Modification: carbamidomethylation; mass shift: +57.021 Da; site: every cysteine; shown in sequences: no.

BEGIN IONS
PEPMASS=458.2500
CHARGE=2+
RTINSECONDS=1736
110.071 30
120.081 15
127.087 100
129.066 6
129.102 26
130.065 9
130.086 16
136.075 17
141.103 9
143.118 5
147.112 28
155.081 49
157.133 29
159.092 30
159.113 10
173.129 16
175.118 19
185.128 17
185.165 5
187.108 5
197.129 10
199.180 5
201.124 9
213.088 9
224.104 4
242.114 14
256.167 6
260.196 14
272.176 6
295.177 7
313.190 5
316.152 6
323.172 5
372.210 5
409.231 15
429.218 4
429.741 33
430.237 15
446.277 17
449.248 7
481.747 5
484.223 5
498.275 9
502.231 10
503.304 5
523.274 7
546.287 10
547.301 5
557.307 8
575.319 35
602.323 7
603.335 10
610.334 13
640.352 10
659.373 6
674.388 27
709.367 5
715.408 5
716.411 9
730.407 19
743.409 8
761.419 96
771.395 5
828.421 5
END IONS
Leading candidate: GPSVEWIK [almost certain]
Calculated monoisotopic mass: 914.4862 Da; Precursor error: -0.8 ppm; Intensity explained: 58%; Cleavages seen: 7 of 7; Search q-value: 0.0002; Order taken from the database: none
Marked peaks:
a(2): 127.087
y(1)-H2O: 129.102
y(1)-NH3: 130.086
y(1): 147.112
b(2): 155.081
imm. W: 159.092
SV-CO internal: 159.113
SV internal: 187.108
b(3)-H2O: 224.104
b(3): 242.114
y(2): 260.196
SVE internal: 316.152
b(4)-H2O: 323.172
y(6)-H2O++: 372.210
y(7)++: 429.741
y(3): 446.277
precursor-H2O++: 449.248
SVEW internal: 502.231
y(4)-H2O: 557.307
y(4): 575.319
y(5): 674.388
y(6)-H2O: 743.409
y(6): 761.419

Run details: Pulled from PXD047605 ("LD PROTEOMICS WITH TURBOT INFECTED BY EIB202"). The origin of the sample is Scophthalmus maximus. Sample details: material: liver lipid droplets; time: 48 hours post-injection; treatment: PBS injection (control). The sample was digested using trypsin. Which instrument and fragmentation? Q Exactive HF and HCD.